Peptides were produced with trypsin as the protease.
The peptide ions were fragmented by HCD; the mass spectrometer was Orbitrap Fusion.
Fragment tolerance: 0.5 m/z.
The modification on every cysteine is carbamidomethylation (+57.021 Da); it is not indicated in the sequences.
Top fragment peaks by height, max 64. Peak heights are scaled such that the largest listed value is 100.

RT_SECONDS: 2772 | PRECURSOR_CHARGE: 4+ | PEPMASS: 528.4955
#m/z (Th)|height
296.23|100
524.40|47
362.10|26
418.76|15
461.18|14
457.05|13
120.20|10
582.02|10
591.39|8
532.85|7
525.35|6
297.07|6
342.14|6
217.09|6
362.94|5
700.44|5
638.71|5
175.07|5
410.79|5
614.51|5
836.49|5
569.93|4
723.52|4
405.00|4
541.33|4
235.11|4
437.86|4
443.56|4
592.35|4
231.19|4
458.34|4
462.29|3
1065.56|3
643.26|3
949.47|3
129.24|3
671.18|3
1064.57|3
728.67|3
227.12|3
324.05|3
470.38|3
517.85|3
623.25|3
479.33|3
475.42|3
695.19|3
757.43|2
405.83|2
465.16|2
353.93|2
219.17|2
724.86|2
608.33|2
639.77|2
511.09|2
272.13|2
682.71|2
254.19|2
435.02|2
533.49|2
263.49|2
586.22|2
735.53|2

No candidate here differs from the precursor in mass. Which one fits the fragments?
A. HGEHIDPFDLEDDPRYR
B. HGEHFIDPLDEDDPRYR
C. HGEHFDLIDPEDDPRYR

The answer is C. Count the b and y ions that match: 12 for A, 17 for B and 22 for C.

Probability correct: 0.99
Peak labels:
120.20 immonium F
175.07 y1+
296.23 a3+
324.05 b3+
362.10 b6++
418.76 b7++
461.18 b4+
462.29 b4+ 13C
475.42 b8++
532.85 b9++
582.02 y9++
591.39 y4+
592.35 y4+ 13C
608.33 b5+
836.49 b7+
949.47 b8+
1064.57 b9+